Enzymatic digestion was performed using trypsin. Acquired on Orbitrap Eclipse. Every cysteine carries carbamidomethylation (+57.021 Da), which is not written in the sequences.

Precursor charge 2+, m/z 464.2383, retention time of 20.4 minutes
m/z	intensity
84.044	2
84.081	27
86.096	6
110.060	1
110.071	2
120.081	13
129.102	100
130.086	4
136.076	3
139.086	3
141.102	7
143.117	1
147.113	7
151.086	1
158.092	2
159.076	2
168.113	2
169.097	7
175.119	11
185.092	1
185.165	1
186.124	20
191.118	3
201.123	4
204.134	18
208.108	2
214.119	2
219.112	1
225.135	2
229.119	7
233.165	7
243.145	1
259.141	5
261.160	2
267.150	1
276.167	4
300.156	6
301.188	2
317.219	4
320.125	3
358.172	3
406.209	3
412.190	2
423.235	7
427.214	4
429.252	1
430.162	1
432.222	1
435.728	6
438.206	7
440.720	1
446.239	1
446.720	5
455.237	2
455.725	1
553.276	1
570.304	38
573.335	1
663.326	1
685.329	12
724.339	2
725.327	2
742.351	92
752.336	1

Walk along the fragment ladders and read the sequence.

Precursor m/z = 464.2383, charge = 2+, neutral mass = 926.462 Da.

y series, C-terminal end first, starting from the mass of water plus a proton (19.018):
y1 175.119: +156.101 = R
y2 276.167: +101.048 = T
y3 423.235: +147.068 = F
y4 570.304: +147.069 = F
y5 685.329: +115.025 = D
y6 742.351: +57.022 = G
Subtract the last y ion from the whole peptide (MH+): 185.12 = a gap, perhaps G + K

For the b series, read from the N-terminus and start from a proton (1.007):
b2 186.124: +185.117 = a gap, perhaps G + K
b3 243.145: +57.021 = G
b4 358.172: +115.027 = D

The steps fix {185.117}GDFFTR, where a mass stands for residues that they leave open.

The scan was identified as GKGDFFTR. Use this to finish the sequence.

185.117 Da is GK, whose residues add up to 185.116.
The peptide's calculated mass is 926.461 Da.

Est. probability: 99%
Ion assignments: 175.119 [y1] | 276.167 [y2] | 423.235 [y3] | 570.304 [y4] | 685.329 [y5] | 742.351 [y6] | 435.728 [y7++] | 186.124 [b2] | 243.145 [b3] | 358.172 [b4] | 158.092 [y1-NH3] | 259.141 [y2-NH3] | 406.209 [y3-NH3] | 553.276 [y4-NH3] | 724.339 [y6-H2O] | 725.327 [y6-NH3] | 427.214 [y7-NH3++] | 168.113 [b2-H2O] | 169.097 [b2-NH3] | 225.135 [b3-H2O] | 455.237 [parent-H2O++] | 455.725 [parent-NH3++] | 320.125 [int(GDF)] | 84.081 [imm(K-NH3)] | 120.081 [imm(F)]